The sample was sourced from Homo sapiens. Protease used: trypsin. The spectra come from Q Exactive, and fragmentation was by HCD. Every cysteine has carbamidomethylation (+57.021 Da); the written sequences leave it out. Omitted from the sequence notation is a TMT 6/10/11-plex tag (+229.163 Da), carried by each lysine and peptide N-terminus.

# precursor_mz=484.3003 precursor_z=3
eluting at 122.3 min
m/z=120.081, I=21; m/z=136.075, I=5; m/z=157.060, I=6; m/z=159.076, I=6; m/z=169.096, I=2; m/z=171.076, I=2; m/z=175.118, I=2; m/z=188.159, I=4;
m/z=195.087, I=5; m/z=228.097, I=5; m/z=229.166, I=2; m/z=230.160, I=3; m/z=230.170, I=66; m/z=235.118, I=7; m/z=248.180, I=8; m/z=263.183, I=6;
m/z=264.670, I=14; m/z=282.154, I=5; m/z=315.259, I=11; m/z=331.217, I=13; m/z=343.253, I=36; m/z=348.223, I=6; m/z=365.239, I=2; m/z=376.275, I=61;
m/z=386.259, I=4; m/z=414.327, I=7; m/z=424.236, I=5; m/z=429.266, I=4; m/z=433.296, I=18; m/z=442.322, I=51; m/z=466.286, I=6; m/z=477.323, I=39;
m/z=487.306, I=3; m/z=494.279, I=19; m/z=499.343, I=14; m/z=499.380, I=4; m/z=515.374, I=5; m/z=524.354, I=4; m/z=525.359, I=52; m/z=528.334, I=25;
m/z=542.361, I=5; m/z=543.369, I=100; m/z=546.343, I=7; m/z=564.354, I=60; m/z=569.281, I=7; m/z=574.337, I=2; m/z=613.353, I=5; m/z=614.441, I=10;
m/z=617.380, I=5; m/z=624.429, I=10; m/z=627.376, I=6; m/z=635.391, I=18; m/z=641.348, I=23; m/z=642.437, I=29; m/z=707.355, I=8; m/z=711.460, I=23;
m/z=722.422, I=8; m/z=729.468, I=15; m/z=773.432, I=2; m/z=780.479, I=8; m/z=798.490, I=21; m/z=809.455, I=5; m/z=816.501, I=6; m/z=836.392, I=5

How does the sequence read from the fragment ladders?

With a charge of 3+, the precursor at m/z 484.3003 amounts to 1449.879 Da as a neutral molecule.

y series (read from the C-terminus; start 19.018, water plus a proton):
y1 376.275: +357.257 = K(+229.16)
y2 477.323: +101.048 = T
y3 564.354: +87.031 = S
y4 635.391: +71.037 = A
y5 722.422: +87.031 = S
y6 809.455: +87.033 = S
The whole peptide (MH+) lies 641.43 above the last y ion, matching a gap, left open

b series from the N-terminal end, starting value H+ (1.007):
b1 343.253: +342.246 = L/I with the terminal +229.16
b2 442.322: +99.069 = V
b3 543.369: +101.047 = T
b4 642.437: +99.068 = V
b5 729.468: +87.031 = S
b6 816.501: +87.033 = S

Record: peptide LVTVSSASTK, matched; mass 1449.881 Da, calculated. Caveat: nothing in these steps tells L from I.

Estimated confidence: 99%
Peak identities: 159.076 SA internal, 230.160 y2-H2O++, 230.170 tag ion, 315.259 a1, 343.253 b1, 376.275 y1, 414.327 a2, 442.322 b2, 477.323 y2, 515.374 a3, 525.359 b3-H2O, 543.369 b3, 546.343 y3-H2O, 564.354 y3, 614.441 a4, 617.380 y4-H2O, 624.429 b4-H2O, 635.391 y4, 642.437 b4, 711.460 b5-H2O, 722.422 y5, 729.468 b5, 798.490 b6-H2O, 809.455 y6, 816.501 b6